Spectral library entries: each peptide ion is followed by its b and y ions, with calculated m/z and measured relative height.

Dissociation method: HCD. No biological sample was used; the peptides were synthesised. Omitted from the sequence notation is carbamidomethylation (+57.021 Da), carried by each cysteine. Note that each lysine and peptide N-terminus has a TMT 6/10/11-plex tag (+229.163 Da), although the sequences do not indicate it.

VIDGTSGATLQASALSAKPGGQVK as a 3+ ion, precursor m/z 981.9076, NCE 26
1308.242 [166] "y23++"
1194.187 [500] "y21++"
1065.612 [999] "b18++"
814.498 [666] "y6"
557.350 [333] "b3"
376.276 [166] "y1"

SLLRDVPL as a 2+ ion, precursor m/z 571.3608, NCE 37
913.567 [60] "b6"
825.519 [40] "y7"
814.498 [60] "b5"
712.435 [30] "y6"
599.351 [20] "y5"
543.370 [110] "b3"
505.813 [80] "b7++"
457.287 [180] "b6++"
430.286 [90] "b2"
407.753 [999] "b5++"
350.239 [80] "b4++"
328.223 [20] "y3"
317.202 [50] "b1"
229.155 [879] "y2"

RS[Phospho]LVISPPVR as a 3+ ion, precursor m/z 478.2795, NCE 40
880.561 [180] "y8"
767.477 [250] "y7"
765.422 [40] "b4"
668.409 [799] "y6"
555.325 [999] "y5"
483.273 [90] "b6++"
468.293 [919] "y4"
439.757 [90] "b5++"
386.271 [190] "b1"
383.215 [220] "b4++"
371.240 [410] "y3"
333.681 [100] "b3++"
277.138 [799] "b2++"
274.187 [40] "y2"
234.650 [210] "y4++"
193.639 [559] "b1++"
175.119 [959] "y1"

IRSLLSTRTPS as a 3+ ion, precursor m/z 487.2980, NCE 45
961.531 [70] "y9"
874.499 [90] "y8"
812.556 [40] "b5"
761.415 [250] "y7"
648.331 [579] "y6"
561.299 [200] "y5"
500.821 [190] "b7++"
499.355 [50] "b2"
460.251 [70] "y4"
450.297 [260] "b6++"
406.781 [190] "b5++"
350.239 [140] "b4++"
343.254 [789] "b1"
304.150 [90] "y3"
293.697 [150] "b3++"
250.181 [500] "b2++"
203.103 [999] "y2"
106.050 [40] "y1"